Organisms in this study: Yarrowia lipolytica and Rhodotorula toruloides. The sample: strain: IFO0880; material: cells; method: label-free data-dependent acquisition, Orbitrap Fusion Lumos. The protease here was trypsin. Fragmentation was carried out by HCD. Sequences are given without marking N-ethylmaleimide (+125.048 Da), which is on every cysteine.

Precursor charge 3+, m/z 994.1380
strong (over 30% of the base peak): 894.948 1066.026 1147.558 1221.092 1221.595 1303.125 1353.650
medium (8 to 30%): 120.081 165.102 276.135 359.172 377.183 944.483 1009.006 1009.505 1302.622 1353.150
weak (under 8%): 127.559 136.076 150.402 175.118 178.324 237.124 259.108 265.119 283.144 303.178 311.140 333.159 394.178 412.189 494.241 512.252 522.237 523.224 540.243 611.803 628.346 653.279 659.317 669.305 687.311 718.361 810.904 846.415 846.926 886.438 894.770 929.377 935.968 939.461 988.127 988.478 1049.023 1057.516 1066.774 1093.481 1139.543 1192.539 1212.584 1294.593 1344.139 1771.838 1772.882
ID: FQTYFYNEVPAGQNVGMYSRPVEGAR, 99%
Chemical formula: C134H194N36O40S
Theoretical neutral mass: 2979.3974 Da
Error: -1.7 ppm
Share of listed intensity explained: 92%
Backbone bonds with an ion: 15 of 25
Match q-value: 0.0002
From protein: BY PROTMAP: gi|472584521|gb|EMS22107.1| nucleoporin Nup44 [Rhodosporidium toruloides NP11] gi|647399372|emb|CDR43998.1| RHTO0S08e09142g1_1 [Rhodosporidium toruloides] (FGENESH: predicted gene_5.621, A0A0K3CFB3)
Organism: Rhodotorula toruloides
Observed mass: 2979.392 Da
Order taken from the database: F1-Q2, G12-Q13, N14-V15, G16-R20, P21-E23, G24-A25
Marked peaks:
* 175.118 = y(1)
* 303.178 = y(3)
* 628.346 = y(6)
* 611.803 = y(11)++
* 718.361 = y(13)++
* 810.904 = y(15)++
* 846.415 = y(16)++
* 894.948 = y(17)++
* 944.483 = y(18)++
* 1009.006 = y(19)++
* 1066.026 = y(20)++
* 1147.558 = y(21)++
* 1221.092 = y(22)++
* 1302.622 = y(23)++
* 1353.150 = y(24)++
* 276.135 = b(2)
* 377.183 = b(3)
* 540.243 = b(4)
* 687.311 = b(5)
* 1093.481 = b(8)
* 1192.539 = b(9)
* 886.438 = y(17)-NH3++
* 935.968 = y(18)-NH3++
* 1057.516 = y(20)-NH3++
* 1212.584 = y(22)-NH3++
* 1344.139 = y(24)-H2O++
* 259.108 = b(2)-NH3
* 359.172 = b(3)-H2O
* 522.237 = b(4)-H2O
* 523.224 = b(4)-NH3
* 669.305 = b(5)-H2O
* 512.252 = a(4)
* 659.317 = a(5)
* 988.478 = p-NH3+++
* 237.124 = internal TY-CO
* 265.119 = internal TY
* 283.144 = internal YF-CO
* 311.140 = internal YF
* 394.178 = internal TYF-H2O
* 412.189 = internal TYF
* 120.081 = immonium F
* 136.076 = immonium Y
* 1009.505 = y(19)++ isotope
* 1221.595 = y(22)++ isotope
* 1303.125 = y(23)++ isotope
* 1353.650 = y(24)++ isotope